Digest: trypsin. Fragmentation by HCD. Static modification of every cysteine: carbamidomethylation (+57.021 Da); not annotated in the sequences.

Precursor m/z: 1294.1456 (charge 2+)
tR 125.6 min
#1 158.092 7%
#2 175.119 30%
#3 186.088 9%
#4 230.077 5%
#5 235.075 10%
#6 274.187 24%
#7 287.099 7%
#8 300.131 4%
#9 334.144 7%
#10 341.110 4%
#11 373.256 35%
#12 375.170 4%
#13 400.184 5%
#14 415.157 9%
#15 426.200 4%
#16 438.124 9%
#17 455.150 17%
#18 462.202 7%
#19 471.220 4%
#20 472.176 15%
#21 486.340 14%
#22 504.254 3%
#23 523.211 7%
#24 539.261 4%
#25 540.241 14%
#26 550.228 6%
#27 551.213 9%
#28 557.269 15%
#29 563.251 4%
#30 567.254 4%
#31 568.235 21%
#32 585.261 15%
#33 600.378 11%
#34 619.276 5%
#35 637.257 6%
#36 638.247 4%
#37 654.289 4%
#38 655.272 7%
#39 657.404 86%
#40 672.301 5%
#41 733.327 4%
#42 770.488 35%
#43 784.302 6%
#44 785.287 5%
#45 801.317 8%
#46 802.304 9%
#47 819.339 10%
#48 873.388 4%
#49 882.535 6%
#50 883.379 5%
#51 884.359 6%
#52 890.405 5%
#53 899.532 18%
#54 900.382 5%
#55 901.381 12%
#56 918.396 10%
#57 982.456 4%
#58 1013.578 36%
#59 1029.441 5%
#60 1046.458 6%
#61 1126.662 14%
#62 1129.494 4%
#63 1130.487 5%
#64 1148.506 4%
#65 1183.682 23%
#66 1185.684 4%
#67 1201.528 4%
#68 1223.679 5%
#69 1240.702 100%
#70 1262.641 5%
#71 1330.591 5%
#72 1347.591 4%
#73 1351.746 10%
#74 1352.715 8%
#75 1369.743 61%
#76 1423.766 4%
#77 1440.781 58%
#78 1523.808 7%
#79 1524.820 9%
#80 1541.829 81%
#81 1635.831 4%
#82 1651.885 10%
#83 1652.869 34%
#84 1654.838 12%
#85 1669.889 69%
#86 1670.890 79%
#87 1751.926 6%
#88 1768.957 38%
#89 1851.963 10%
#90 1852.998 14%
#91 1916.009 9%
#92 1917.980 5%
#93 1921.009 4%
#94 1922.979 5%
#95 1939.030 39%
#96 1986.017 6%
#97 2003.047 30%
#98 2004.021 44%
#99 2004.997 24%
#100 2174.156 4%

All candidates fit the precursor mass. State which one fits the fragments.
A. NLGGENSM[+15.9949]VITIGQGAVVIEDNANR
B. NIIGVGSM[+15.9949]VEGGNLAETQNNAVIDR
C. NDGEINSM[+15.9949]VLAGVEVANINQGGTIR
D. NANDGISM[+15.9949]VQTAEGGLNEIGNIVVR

D, NANDGISM[+15.9949]VQTAEGGLNEIGNIVVR. b and y ion matches: 10 for A, 1 for B, 3 for C and 26 for D.

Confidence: 0.99
What each peak is: a2 at 158.092; y1 at 175.119; b2 at 186.088; ND internal at 230.077; SM[+15.9949] internal at 235.075; y2 at 274.187; NDG internal at 287.099; b3 at 300.131; SM[+15.9949]V internal at 334.144; y3 at 373.256; M[+15.9949]VQ internal at 375.170; NDGI internal at 400.184; b4 at 415.157; b5-NH3 at 455.150; SM[+15.9949]VQ internal at 462.202; b5 at 472.176; y4 at 486.340; a6 at 557.269; b6-H2O at 567.254; b6-NH3 at 568.235; b6 at 585.261; y5 at 600.378; b7-H2O at 654.289; b7-NH3 at 655.272; y6 at 657.404; b7 at 672.301; y7 at 770.488; b8-H2O at 801.317; b8-NH3 at 802.304; a9 at 890.405; y8 at 899.532; b9-H2O at 900.382; b9-NH3 at 901.381; b9 at 918.396; b10-CH4SO at 982.456; y9 at 1013.578; b10-NH3 at 1029.441; b10 at 1046.458; y10 at 1126.662; b11-H2O at 1129.494; b11-NH3 at 1130.487; y11 at 1183.682; y12-NH3 at 1223.679; y12 at 1240.702; b13 at 1347.591; y13-H2O at 1351.746; y13-NH3 at 1352.715; y13 at 1369.743; y14-NH3 at 1423.766; y14 at 1440.781; y15-H2O at 1523.808; y15-H2O M+1 at 1524.820; y15 at 1541.829; y16-H2O at 1651.885; y16-NH3 at 1652.869; y16 at 1669.889; y16 M+1 at 1670.890; y17-NH3 at 1751.926; y17 at 1768.957; y19-CH4SO at 1939.030